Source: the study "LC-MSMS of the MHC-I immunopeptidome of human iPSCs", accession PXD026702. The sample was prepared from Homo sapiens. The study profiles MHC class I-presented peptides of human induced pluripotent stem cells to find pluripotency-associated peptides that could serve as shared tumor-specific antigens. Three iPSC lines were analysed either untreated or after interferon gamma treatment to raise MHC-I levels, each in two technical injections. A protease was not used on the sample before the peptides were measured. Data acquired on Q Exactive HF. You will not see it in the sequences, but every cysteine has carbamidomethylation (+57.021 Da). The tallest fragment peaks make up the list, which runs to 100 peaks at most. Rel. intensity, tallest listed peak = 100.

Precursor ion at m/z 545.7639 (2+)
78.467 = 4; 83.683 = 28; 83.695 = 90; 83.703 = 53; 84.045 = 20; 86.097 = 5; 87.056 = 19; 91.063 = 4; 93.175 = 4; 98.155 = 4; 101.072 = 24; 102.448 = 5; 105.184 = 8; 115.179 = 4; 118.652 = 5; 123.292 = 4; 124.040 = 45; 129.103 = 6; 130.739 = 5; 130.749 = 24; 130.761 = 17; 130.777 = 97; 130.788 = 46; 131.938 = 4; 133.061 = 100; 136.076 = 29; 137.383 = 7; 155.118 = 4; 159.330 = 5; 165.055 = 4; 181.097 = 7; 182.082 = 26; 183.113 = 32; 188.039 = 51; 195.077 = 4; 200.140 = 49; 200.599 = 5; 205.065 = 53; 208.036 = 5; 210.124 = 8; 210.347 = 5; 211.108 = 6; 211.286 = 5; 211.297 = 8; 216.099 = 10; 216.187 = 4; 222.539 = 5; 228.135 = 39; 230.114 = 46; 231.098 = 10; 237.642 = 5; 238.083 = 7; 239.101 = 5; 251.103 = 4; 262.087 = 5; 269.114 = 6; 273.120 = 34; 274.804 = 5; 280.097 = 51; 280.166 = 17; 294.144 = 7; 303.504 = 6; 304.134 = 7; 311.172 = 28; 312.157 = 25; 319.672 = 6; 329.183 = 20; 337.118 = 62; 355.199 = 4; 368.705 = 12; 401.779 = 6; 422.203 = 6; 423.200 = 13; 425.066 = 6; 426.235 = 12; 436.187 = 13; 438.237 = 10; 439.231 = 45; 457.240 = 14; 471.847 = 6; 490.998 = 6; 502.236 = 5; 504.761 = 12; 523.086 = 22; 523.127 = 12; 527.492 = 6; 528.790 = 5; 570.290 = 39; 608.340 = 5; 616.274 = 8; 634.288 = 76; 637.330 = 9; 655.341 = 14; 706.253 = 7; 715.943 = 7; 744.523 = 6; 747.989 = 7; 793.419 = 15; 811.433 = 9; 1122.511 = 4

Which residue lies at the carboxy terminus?
Residue: asparagine (N).

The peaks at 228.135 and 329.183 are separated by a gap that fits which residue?
The gap equals 101.048 and corresponds to threonine (T), which has a residue mass of 101.048.

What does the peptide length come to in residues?
Its length is 10 residues.

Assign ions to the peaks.
133.061 is y1 +N, 280.097 is y2 +M[+15.9949], 337.118 is y3 +G, 436.187 is y4 +V, 634.288 is y6 +PT, 228.135 is b2 +QV, 329.183 is b3 +T, 457.240 is b4 +Q, 655.341 is b6 +PT, 811.433 is b8 +VG, 216.099 is y2-CH4SO, 262.087 is y2-H2O, 273.120 is y3-CH4SO, 570.290 is y6-CH4SO, 616.274 is y6-H2O, 210.124 is b2-H2O, 211.108 is b2-NH3, 311.172 is b3-H2O, 312.157 is b3-NH3, 439.231 is b4-H2O, 637.330 is b6-H2O, 793.419 is b8-H2O, 101.072 is a1, 200.140 is a2, 304.134 is internal VGM[+15.9949], 355.199 is internal PTVG, 426.235 is internal VTQP, 502.236 is internal PTVGM[+15.9949], 84.045 is immonium Q-NH3, 87.056 is immonium N

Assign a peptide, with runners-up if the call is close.
QVTQPTVGM[+15.9949]N
Posterior probability: 99%

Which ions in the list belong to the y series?
y1, y2, y3, y4 and y6.

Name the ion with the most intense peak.
The ion at m/z 133.061 is y1, corresponding to the last residue (N), charge 1+.